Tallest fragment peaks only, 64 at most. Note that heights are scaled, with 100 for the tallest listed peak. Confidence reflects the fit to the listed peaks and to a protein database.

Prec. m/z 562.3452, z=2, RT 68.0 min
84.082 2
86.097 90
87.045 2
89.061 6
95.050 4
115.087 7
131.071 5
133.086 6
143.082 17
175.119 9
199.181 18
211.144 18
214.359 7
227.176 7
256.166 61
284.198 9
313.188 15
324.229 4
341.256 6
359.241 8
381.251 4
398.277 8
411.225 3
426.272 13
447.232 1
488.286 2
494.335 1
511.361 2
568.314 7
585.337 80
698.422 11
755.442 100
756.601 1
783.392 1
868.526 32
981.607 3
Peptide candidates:
1) AALIGIPEALR [confident]
Molecular formula: C51H90N14O14
Error: -0.2 ppm
Backbone bonds with an ion: 8 of 10
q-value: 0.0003
Measured neutral mass: 1122.676 Da
Fragment assignments:
86.097 → Imm-L/I
115.087 → a2
143.082 → b2
175.119 → y1
199.181 → internal-LI-28
211.144 → internal-IP
227.176 → internal-LI
256.166 → b3
284.198 → internal-LIG
359.241 → y3
381.251 → internal-IGIP
398.277 → a5
411.225 → internal-IPEA
426.272 → b5
488.286 → y4
568.314 → y5-17
585.337 → y5
698.422 → y6
755.442 → y7
868.526 → y8
981.607 → y9

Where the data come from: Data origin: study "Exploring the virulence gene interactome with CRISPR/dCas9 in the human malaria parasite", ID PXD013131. The sample derives from Plasmodium falciparum 3D7. Conditions of this sample: strain: 3D7. enzyme=trypsin. The mass spectrometer used was Q Exactive HF-X, with HCD as the fragmentation method.